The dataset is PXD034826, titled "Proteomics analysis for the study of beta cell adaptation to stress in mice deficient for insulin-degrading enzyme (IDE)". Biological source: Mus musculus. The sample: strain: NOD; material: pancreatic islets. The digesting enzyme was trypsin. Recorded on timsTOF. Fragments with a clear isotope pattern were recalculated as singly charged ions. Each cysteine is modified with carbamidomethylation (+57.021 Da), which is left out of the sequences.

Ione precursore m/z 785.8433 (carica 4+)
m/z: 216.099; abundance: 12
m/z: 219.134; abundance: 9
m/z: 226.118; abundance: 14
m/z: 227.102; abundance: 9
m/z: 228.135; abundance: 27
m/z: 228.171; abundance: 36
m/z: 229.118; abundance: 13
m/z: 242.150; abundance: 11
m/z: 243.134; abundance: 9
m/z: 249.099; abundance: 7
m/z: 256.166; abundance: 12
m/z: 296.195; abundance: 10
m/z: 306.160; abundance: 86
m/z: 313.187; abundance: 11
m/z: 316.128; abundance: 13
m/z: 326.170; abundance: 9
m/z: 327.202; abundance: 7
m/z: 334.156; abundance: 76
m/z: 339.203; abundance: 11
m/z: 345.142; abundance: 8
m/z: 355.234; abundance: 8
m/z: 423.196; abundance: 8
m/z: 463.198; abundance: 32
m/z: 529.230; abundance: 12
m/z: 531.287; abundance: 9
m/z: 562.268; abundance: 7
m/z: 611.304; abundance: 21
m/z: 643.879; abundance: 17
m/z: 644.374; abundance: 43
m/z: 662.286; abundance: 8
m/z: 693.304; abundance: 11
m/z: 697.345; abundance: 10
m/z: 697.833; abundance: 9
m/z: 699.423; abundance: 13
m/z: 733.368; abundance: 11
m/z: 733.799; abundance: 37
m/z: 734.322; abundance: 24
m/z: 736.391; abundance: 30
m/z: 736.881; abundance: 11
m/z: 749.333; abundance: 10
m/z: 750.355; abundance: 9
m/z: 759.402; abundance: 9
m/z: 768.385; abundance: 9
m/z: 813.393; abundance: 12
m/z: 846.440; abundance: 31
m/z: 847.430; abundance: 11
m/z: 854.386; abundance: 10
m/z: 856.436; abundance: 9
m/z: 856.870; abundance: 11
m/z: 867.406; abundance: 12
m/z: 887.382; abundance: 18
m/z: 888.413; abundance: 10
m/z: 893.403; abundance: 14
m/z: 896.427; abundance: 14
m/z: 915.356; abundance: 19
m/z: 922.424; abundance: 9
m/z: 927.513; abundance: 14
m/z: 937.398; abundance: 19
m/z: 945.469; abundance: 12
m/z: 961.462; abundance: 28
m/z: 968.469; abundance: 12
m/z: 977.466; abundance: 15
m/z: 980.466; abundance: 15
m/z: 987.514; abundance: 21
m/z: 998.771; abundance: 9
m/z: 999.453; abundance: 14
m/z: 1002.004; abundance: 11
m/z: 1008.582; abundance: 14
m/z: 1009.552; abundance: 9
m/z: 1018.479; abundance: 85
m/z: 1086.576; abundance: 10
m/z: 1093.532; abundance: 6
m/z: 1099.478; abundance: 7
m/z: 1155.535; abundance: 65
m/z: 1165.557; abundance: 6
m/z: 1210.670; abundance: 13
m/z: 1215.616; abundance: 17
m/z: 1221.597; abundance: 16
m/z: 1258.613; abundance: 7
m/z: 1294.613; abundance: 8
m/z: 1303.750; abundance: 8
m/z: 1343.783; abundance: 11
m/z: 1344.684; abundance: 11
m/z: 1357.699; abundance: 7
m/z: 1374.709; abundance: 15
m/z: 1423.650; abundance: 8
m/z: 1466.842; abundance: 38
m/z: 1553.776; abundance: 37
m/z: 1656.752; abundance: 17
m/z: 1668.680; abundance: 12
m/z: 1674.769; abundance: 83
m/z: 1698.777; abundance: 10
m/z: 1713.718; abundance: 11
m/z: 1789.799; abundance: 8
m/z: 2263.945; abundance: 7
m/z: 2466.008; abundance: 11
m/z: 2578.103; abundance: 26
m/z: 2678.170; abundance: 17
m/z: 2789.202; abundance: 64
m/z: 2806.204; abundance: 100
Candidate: FWEVISDEHGIDPTGTYHGDSDLQLDR, carrying a calcium ion in place of two protons (+37.947 Da) at an undetermined site
Certainty: high, 90%
Protein: Tubulin beta-5 chain (Tubb5, P99024) | Organism: Mus musculus
Interpreted peaks: y4 at 531.287, y5 at 644.374, y6 at 759.402, y7 at 846.440, y8 at 961.462, y9 at 1018.479, y10 at 1155.535, y15 at 1674.769, y16 at 1789.799, y18^2 at 980.466, y20 at 2263.945, y22 at 2466.008, y24 at 2678.170, y24^3 at 893.403, b2 at 334.156, b3 at 463.198, b4 at 562.268, b12^2 at 733.799, y15-H2O at 1656.752, y25-H2O at 2789.202, a2 at 306.160, int. EV at 229.118, int. LQ at 242.150, int. WE at 316.128, int. IDP at 326.170, int. LQL at 355.234, int. HGID at 423.196